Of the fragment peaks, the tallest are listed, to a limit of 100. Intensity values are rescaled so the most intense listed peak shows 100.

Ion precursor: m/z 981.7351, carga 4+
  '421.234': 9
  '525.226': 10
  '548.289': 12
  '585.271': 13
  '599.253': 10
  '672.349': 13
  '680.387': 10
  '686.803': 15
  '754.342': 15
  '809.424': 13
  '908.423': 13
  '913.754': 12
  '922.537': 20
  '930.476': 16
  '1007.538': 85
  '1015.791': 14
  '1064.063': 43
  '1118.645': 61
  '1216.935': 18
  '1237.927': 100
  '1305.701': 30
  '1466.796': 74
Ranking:
1) VLAC(+57.02)DLHSGQSM(+15.99)GYFDIPVDHVYGQPVILDYLASK 0.90
Mods: carbamidomethylation on C4 and oxidation on M12 | Formula: C177H267N43O54S2 | Bond coverage: 9 of 34 | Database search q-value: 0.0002 | Precursor neutral mass: 3922.911 Da
Peaks accounted for: 672.349: b6 | 686.803: b13++ | 809.424: y7 | 922.537: y8 | 1007.538: y18++ | 1064.063: y19++ | 1118.645: y10 | 1237.927: y33+++ | 1466.796: y13

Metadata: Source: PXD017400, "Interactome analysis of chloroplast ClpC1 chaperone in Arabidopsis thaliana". The sample derives from Arabidopsis thaliana. Sample details: material: rosette leaf, StrepTactin affinity eluate. Cleavage enzyme: trypsin. The mass spectrometer was Q Exactive.